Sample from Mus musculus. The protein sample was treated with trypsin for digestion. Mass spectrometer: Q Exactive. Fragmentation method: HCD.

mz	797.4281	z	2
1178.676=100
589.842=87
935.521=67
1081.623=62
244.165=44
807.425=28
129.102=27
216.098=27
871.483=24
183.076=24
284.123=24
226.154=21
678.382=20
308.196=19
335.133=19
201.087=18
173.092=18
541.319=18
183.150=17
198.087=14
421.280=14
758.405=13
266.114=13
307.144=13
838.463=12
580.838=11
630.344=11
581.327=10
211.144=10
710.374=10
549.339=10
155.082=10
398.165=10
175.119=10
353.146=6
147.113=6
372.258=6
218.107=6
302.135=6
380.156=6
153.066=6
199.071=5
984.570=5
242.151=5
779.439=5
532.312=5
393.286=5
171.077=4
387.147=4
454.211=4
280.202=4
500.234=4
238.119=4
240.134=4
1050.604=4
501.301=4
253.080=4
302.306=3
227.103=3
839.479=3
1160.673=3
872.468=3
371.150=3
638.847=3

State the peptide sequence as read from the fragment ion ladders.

At charge 2+, a precursor m/z of 797.4281 gives a neutral mass of 1592.842 Da.

For the y series, read from the C-terminus and start from water plus a proton (19.018):
y1 147.113: +128.095 = K
y2 244.165: +97.052 = P
y3 372.258: +128.093 = K
y4 501.301: +129.043 = E
y5 630.344: +129.043 = E
y6 758.405: +128.061 = Q
y7 871.483: +113.078 = L/I
y8 984.570: +113.087 = L/I
y9 1081.623: +97.053 = P
y10 1178.676: +97.053 = P
Step from the final y ion to the whole peptide (MH+): 415.17 = an unread stretch

We read the b series from the N-terminus, starting from a proton (1.007):
b2 201.087: +200.080 = tentatively A + E, order unknown
b3 302.135: +101.048 = T

b 302.135 plus y 1178.676 differs from the neutral mass plus two protons by 114.05 = N

Putting the steps together: [200.080 Da]TNPPLLQEEKPK. This is not a full sequence. Leu and Ile weigh the same, so both are written L.

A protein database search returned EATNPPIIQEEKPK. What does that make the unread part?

EA accounts for the 200.080 gap (calc. 200.080).
The peptide's calculated mass is 1592.841 Da.

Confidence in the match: 0.99
Assigned peaks:
  147.113 y1+
  244.165 y2+
  372.258 y3+
  501.301 y4+
  630.344 y5+
  758.405 y6+
  871.483 y7+
  984.570 y8+
  1081.623 y9+
  541.319 y9++
  1178.676 y10+
  589.842 y10++
  201.087 b2+
  302.135 b3+
  129.102 y1-H2O+
  226.154 y2-H2O+
  532.312 y9-H2O++
  1160.673 y10-H2O+
  580.838 y10-H2O++
  581.327 y10-NH3++
  183.076 b2-H2O+
  284.123 b3-H2O+
  398.165 b4-H2O+
  173.092 a2+
  183.150 int PI-CO
  198.087 int TN-H2O
  211.144 int PI
  216.098 int TN
  242.151 int IQ
  308.196 int PPI
  421.280 int PPII
  500.234 int IQEE
  549.339 int PPIIQ
  678.382 int PPIIQE
  710.374 int PIIQEE